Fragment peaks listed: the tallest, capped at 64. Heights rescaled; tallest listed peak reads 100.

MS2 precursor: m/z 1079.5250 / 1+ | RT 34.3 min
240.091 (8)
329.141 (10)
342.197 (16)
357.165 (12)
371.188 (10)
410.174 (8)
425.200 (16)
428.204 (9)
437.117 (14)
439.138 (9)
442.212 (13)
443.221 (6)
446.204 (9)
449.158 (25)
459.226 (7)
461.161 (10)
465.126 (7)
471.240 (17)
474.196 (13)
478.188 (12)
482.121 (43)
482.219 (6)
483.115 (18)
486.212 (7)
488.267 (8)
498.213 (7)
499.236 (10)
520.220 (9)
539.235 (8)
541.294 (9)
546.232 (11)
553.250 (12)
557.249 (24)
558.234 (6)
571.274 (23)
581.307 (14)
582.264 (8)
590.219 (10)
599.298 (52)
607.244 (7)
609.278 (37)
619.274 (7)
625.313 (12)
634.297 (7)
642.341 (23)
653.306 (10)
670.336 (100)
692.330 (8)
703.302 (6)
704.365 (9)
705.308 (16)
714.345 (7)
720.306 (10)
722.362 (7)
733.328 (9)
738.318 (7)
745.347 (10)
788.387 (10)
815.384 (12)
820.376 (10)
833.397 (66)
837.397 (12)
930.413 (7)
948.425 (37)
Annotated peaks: 329.14 is int EQA, 342.20 is b3+, 428.20 is int VEQA, 471.24 is b4+, 478.19 is int QAYD, 486.21 is int EVEQ, 582.26 is b5-NH3+, 599.30 is b5+, 609.28 is y5+, 642.34 is a6+, 653.31 is b6-NH3+, 670.34 is b6+, 720.31 is y6-H2O+, 738.32 is y6+, 815.38 is b7-H2O+, 820.38 is y7-NH3+, 833.40 is b7+, 837.40 is y7+, 930.41 is b8-H2O+, 948.43 is b8+
Proposed sequence: LEVEQAYDL
Estimated probability: 0.99
PTMs: none | Chemical formula: C48H74N10O18 | Share of listed intensity explained: 48% | From protein: Proteasome subunit beta type-5 (PSMB5, P28074) | Position in protein: 206-214 | Protein's organism: Homo sapiens | Measured neutral mass: 1078.518 Da | Residues whose order the peaks leave open: L1-E2

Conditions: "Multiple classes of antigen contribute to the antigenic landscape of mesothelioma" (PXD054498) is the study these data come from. The sample was obtained from Homo sapiens. Experimental condition: material: pleural effusion cells; clinical group: epithelioid malignant pleural mesothelioma; extract: HLA class I peptides (W6/32 immunoprecipitation). The experiment did not involve protease digestion of the sample. Instrument = Bruker Daltonics timsTOF series.